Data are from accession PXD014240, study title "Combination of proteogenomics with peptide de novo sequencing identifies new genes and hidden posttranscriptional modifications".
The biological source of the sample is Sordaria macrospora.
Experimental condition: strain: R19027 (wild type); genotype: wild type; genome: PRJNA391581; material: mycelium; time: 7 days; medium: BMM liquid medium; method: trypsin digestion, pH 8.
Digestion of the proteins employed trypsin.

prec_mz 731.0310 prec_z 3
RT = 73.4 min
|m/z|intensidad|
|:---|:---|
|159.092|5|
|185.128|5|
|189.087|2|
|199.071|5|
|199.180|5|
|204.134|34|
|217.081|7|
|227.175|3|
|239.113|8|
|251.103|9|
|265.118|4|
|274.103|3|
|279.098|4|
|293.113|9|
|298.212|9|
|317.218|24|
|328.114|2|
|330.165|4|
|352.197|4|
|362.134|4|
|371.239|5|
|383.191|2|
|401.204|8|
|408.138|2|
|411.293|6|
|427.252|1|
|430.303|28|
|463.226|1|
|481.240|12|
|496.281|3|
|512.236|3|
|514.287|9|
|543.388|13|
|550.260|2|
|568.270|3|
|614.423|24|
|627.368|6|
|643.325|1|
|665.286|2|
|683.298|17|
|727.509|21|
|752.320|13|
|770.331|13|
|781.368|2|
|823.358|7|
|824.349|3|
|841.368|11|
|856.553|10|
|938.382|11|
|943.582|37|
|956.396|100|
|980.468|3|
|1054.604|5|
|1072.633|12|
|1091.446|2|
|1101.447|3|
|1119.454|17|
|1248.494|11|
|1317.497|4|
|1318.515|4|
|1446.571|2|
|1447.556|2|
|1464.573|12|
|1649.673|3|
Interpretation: HTIESDSADYESELAIIIGK (prob. 0.99)
Chemical formula: C95H151N23O36
Error: +0.9 ppm
Explained intensity: 90%
Bond coverage: 17 of 19
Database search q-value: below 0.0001
Protein match: Fumarylacetoacetase-like C-terminal domain-containing protein (SMACR_01852, A0A8S9A0D3)
Location: 123-142
Taxon: Sordaria macrospora
Precursor neutral mass: 2190.071 Da
Order taken from the database: H1-T2, G19-K20
Annotation:
int LA	185.128
int ES-CO	189.087
int ES-H2O	199.071
int II-CO	199.180
y2	204.134
int ES	217.081
int II	227.175
b2	239.113
int DY-CO	251.103
int YE-CO	265.118
int DSA	274.103
int DY	279.098
int YE	293.113
int LAI	298.212
y3	317.218
int IES	330.165
b3	352.197
int SELA	401.204
int DYE	408.138
int LAII	411.293
int ELAI	427.252
y4	430.303
b4-H2O	463.226
b4	481.240
y5	543.388
b5-H2O	550.260
b5	568.270
y6	614.423
b6-H2O	665.286
b6	683.298
y7	727.509
b7-H2O	752.320
b7	770.331
b8-H2O	823.358
b8	841.368
y8	856.553
b9-H2O	938.382
y9	943.582
b9	956.396
y10-H2O	1054.604
y10	1072.633
b10-H2O	1101.447
b10	1119.454
b11	1248.494
b13-H2O	1446.571
b13	1464.573